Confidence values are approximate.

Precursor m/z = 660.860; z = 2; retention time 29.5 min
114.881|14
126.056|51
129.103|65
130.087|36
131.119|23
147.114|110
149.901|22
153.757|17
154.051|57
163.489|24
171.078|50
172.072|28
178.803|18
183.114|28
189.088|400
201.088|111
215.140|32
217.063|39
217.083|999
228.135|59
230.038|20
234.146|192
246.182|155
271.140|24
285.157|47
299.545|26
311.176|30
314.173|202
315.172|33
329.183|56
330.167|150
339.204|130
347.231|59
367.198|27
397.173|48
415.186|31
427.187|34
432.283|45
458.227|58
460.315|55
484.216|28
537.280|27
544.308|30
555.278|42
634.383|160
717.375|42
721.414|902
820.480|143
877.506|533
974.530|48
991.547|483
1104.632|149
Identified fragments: 217.08 -> b2 | 721.41 -> y7 | 877.51 -> y9 | 991.55 -> y10 | 189.09 -> a2 | 634.38 -> y6 | 246.18 -> y2 | 330.17 -> b3 | 1104.63 -> y11 | 820.48 -> y8 | 147.11 -> y1 | 129.10 -> y1-H2O | 228.14 -> int. LN | 285.16 -> int. LNG | 432.28 -> y4 | 130.09 -> y1-NH3 | 427.19 -> b4-NH3 | 544.31 -> y11-NH3(2+) | 172.07 -> int. NG | 271.14 -> int. NGV
Possible sequences: {"SELNGVSTTSVVK": "confident, 99%"}
Mods: none
Theoretical neutral mass: 1319.6933 Da
Explained intensity: 74%
Protein: Endophilin-A3 (SH3GL3, Q99963)
Location: 265-277
Precursor neutral mass: 1319.705 Da
Order not fixed by the main ion series: S1-E2, S10-V11

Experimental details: The sample was taken from Homo sapiens. Fragmentation = HCD.